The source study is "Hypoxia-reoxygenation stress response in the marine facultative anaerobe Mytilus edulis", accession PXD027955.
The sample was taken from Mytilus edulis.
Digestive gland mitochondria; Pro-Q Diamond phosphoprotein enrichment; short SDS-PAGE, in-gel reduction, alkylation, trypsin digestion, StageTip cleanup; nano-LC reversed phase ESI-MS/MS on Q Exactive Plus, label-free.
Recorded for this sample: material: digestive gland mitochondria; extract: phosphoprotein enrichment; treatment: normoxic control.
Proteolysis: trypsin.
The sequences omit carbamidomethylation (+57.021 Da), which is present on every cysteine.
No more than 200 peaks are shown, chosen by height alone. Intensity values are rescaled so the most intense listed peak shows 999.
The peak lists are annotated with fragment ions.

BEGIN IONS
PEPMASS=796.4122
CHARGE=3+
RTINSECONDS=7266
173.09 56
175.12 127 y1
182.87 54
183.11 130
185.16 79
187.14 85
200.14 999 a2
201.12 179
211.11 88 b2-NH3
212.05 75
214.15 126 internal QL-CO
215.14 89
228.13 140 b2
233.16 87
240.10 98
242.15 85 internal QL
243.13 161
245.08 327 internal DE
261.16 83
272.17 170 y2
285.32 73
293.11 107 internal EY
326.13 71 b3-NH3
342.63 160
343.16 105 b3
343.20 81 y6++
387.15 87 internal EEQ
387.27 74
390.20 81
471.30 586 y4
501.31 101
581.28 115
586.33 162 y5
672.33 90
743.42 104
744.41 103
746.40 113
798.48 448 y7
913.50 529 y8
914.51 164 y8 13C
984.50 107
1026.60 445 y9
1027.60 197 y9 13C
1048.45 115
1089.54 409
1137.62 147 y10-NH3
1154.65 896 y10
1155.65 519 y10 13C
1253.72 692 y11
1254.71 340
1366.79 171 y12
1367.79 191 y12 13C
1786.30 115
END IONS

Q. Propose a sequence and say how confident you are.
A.
* NIDEYEEQLVQLDLVDAKPR - probable, 90%

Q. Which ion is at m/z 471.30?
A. What appears at m/z 471.30 is y4, namely the last 4 residues (AKPR), charge 1+.

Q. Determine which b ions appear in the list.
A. b2 and b3.

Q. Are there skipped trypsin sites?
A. No.

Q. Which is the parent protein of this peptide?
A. cAMP-dependent protein kinase type II regulatory subunit (MEDL_45752, A0A8S3THE1), residues 353 to 372.